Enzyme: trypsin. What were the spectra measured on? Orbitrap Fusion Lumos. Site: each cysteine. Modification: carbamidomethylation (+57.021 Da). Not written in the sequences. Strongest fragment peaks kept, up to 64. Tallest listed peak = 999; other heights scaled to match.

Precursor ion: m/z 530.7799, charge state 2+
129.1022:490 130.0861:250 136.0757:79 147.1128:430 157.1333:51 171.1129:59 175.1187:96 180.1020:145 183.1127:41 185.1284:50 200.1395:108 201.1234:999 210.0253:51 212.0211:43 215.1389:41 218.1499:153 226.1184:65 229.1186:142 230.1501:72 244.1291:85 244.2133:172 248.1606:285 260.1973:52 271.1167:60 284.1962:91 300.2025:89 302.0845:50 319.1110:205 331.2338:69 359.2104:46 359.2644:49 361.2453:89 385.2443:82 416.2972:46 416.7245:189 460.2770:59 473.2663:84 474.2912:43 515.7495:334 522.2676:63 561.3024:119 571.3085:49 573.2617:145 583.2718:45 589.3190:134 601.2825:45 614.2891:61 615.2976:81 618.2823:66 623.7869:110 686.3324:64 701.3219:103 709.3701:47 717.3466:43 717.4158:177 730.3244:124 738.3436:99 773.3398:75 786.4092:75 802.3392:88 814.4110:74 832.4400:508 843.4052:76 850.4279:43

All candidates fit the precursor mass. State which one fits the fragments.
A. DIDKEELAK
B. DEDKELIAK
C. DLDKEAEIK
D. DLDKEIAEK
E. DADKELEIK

Answer: A, DIDKEELAK.

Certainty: 99%
Fragment ions: 129.10 y1-H2O, 130.09 y1-NH3, 147.11 y1, 157.13 int. LA-CO, 185.13 int. LA, 200.14 y2-H2O, 201.12 a2, 218.15 y2, 229.12 b2, 244.13 int. DK, 331.23 y3, 359.21 y6++, 416.72 y7++, 460.28 y4, 473.27 y8++, 522.27 p-NH3++, 571.31 y5-H2O, 583.27 b5-H2O, 589.32 y5, 601.28 b5, 717.42 y6, 730.32 b6, 832.44 y7, 843.41 b7